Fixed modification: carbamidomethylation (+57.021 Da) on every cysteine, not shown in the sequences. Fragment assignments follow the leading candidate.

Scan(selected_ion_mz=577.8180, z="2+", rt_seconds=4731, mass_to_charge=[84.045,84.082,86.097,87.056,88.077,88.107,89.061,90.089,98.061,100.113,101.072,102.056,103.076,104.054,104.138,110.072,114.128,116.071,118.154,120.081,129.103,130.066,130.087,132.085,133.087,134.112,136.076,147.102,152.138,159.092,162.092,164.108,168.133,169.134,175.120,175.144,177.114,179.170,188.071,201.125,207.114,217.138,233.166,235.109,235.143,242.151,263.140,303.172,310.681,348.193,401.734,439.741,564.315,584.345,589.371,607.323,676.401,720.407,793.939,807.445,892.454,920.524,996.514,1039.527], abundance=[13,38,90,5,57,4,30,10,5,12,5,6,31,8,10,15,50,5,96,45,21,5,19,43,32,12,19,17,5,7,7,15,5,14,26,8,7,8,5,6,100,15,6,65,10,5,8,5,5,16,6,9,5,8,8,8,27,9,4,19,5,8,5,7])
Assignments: 207.114: a2 | 86.097: immonium L/I | 235.109: b2 | 120.081: immonium F | 676.401: y6 | 175.120: y1 | 807.445: y7 | 348.193: b3 | 920.524: y8 | 589.371: y5 | 104.054: immonium M
Plausible peptides:
  SFIMSSTLIR 0.99
Molecular formula: C51H87N13O15S | Calculated monoisotopic mass: 1153.6165 Da | Mass error: +4.3 ppm | From protein: Zinc finger protein 629 (ZNF629, Q9UEG4) | Residues: 438-447 | Order not shown by the fragments: S1-F2, S6-I9

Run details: The sample is from Homo sapiens. The proteins were cleaved with trypsin. Fragmentation technique: HCD.